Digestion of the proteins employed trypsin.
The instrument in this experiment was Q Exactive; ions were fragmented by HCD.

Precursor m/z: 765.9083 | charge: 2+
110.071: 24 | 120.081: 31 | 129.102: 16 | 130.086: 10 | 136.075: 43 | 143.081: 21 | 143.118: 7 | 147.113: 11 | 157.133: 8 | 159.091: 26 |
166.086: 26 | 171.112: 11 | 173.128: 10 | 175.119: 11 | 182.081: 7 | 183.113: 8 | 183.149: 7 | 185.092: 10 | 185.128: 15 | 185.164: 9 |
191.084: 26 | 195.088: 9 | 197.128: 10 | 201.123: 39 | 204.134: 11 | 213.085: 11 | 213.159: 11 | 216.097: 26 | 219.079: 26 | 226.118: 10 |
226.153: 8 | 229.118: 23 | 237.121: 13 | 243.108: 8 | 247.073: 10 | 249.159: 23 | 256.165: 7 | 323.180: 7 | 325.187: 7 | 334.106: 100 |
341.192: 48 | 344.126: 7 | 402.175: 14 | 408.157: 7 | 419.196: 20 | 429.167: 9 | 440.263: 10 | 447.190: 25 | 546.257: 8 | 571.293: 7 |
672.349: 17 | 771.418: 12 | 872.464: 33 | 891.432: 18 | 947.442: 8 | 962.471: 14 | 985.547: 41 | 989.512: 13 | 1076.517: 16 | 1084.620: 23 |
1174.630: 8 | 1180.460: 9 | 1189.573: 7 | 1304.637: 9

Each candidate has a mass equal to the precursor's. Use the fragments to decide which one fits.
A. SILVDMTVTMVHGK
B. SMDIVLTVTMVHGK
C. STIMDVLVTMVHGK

SMDIVLTVTMVHGK, candidate B.

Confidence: very high, 99%
Assignments:
* 110.071 = imm H
* 129.102 = y1-H2O
* 130.086 = y1-NH3
* 147.113 = y1
* 173.128 = internal TV-CO
* 183.113 = internal TV-H2O
* 185.164 = internal IV-CO
* 191.084 = a2
* 195.088 = internal HG
* 201.123 = internal TV
* 204.134 = y2
* 213.159 = internal IV
* 219.079 = b2
* 229.118 = internal DI
* 247.073 = internal MD
* 323.180 = y3-H2O
* 334.106 = b3
* 341.192 = y3
* 419.196 = a4
* 440.263 = y4
* 447.190 = b4
* 546.257 = b5
* 672.349 = y6
* 771.418 = y7
* 872.464 = y8
* 985.547 = y9
* 1084.620 = y10